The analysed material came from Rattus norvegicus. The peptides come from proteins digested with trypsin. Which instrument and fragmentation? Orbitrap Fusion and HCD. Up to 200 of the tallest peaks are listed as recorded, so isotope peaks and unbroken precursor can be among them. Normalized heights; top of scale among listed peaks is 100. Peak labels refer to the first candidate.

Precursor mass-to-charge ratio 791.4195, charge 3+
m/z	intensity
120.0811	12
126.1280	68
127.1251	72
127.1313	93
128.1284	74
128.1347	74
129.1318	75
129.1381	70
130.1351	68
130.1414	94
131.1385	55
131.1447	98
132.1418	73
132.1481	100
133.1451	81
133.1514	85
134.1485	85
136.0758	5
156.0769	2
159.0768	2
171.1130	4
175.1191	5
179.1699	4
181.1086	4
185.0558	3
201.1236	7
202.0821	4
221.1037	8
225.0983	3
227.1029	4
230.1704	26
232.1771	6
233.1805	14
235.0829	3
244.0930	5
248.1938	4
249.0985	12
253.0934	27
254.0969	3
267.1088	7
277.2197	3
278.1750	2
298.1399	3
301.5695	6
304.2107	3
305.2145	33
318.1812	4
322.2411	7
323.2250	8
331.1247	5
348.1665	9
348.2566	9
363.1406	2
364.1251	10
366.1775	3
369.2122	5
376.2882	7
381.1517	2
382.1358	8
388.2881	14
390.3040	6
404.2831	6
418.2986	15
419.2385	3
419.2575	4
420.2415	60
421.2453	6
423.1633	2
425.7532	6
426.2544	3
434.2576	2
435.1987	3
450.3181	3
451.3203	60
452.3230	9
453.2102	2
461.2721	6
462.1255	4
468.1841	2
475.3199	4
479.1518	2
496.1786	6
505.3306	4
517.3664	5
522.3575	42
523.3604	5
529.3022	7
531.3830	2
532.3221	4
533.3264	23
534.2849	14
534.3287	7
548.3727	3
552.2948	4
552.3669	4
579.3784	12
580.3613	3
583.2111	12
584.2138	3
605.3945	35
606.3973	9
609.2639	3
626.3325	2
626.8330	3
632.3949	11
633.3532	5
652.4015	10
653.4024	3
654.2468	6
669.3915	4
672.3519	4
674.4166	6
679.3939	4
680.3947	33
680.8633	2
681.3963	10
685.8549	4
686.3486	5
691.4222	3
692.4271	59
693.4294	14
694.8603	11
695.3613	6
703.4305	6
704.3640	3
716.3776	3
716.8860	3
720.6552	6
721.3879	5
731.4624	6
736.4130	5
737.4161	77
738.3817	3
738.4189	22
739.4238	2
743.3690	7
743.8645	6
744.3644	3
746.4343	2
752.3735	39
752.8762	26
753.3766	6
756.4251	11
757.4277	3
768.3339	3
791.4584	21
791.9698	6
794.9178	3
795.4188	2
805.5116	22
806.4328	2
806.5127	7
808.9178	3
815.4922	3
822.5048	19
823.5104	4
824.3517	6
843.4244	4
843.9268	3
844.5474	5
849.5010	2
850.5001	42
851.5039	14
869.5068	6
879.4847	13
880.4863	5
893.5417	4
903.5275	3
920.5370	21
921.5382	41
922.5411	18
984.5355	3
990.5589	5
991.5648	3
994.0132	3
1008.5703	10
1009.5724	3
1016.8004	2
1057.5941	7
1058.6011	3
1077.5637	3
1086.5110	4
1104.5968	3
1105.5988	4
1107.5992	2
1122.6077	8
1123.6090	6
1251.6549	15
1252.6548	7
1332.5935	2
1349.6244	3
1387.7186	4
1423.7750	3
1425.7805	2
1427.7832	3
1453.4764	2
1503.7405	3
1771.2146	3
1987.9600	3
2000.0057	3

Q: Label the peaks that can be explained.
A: imm F 120.0811 | reporter ion 126.1280 | reporter ion 127.1251 | reporter ion 127.1313 | reporter ion 128.1284 | reporter ion 128.1347 | reporter ion 129.1318 | reporter ion 129.1381 | reporter ion 130.1351 | reporter ion 130.1414 | reporter ion 131.1385 | reporter ion 131.1447 | reporter ion 132.1418 | reporter ion 132.1481 | reporter ion 133.1451 | reporter ion 133.1514 | reporter ion 134.1485 | int(AS) 159.0768 | int(GL) 171.1130 | int(LS) 201.1236 | int(SN) 202.0821 | int(HD-CO) 225.0983 | int(NE) 244.0930 | int(EH-H2O) 249.0985 | int(HD) 253.0934 | int(HD) iso1 254.0969 | int(EH) 267.1088 | whole tag 305.2145 | int(LFG) 318.1812 | int(SNE) 331.1247 | int(NEH-H2O) 363.1406 | int(EHD-H2O) 364.1251 | int(HDL) 366.1775 | int(NEH) 381.1517 | int(EHD) 382.1358 | b1 420.2415 | b1 iso1 421.2453 | y1 451.3203 | y1 iso1 452.3230 | int(HDLS) 453.2102 | int(SNEH) 468.1841 | int(NEHD) 496.1786 | a2 505.3306 | y2 522.3575 | y2 iso1 523.3604 | b2 533.3264 | b2 iso1 534.3287 | y7-H2O^2+ 552.2948 | y3-CH4SO 605.3945 | y3-CH4SO iso1 606.3973 | a3 652.4015 | a3 iso1 653.4024 | y3 669.3915 | b3 680.3947 | b3 iso1 681.3963 | b10-H2O^2+ 685.8549 | b10-NH3^2+ 686.3486 | y4-CH4SO 692.4271 | y4-CH4SO iso1 693.4294 | b10^2+ 694.8603 | b10^2+ iso1 695.3613 | b4 737.4161 | y4-H2O 738.4189 | y4-H2O iso1 739.4238 | b11-H2O^2+ 743.3690 | b11-H2O^2+ iso1 743.8645 | b11-H2O^2+ iso2 744.3644 | b11^2+ 752.3735 | b11^2+ iso1 752.8762 | b11^2+ iso2 753.3766 | y4 756.4251 | y4 iso1 757.4277 | y5-CH4SO 805.5116 | y5-CH4SO iso1 806.5127 | b12^2+ 808.9178 | a5 822.5048 | a5 iso1 823.5104 | b13-H2O^2+ 843.4244 | b13-H2O^2+ iso1 843.9268 | b5 850.5001 | b5 iso1 851.5039 | y5 869.5068 | a6 893.5417 | b6-H2O 903.5275 | y6-CH4SO 920.5370 | b6 921.5382 | b6 iso1 922.5411 | y6 984.5355 | b7-H2O 990.5589 | b7-H2O iso1 991.5648 | b7 1008.5703 | b7 iso1 1009.5724 | y7-CH4SO 1057.5941 | y7-CH4SO iso1 1058.6011 | b8-H2O 1104.5968 | b8-H2O iso1 1105.5988 | b8 1122.6077 | b8 iso1 1123.6090 | b9 1251.6549 | b9 iso1 1252.6548 | y10-CH4SO 1387.7186 | b11 1503.7405

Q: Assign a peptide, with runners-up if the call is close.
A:
1. [TMTpro]-DLFGLASNEHDLSM[Oxidation]AK[TMTpro]	99%